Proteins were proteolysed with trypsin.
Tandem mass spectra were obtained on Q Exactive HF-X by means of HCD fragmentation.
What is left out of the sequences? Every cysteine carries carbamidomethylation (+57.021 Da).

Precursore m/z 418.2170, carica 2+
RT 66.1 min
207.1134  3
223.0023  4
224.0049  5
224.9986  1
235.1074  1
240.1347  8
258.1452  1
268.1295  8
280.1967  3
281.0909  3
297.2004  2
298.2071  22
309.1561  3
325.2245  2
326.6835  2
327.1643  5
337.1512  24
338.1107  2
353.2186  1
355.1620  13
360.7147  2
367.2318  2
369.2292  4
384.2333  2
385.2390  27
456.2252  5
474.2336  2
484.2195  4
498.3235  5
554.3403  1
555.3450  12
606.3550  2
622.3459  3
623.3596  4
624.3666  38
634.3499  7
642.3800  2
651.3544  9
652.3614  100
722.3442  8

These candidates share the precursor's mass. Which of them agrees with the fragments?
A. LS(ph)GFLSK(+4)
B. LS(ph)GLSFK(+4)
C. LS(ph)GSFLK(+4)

Which one? B, LS(ph)GLSFK(+4).

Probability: 99%
Labelled peaks: y6-H3PO4 = 624.37; y3 = 385.24; y2 = 298.21; y5 = 555.35; b3-H3PO4 = 240.13; y6 = 722.34; y4 = 498.32; precursor-H3PO4++ = 369.23; y2-H2O = 280.20; b2 = 281.09; y3-H2O = 367.23; b3 = 338.11; int. GLS = 258.15; b4-H3PO4 = 353.22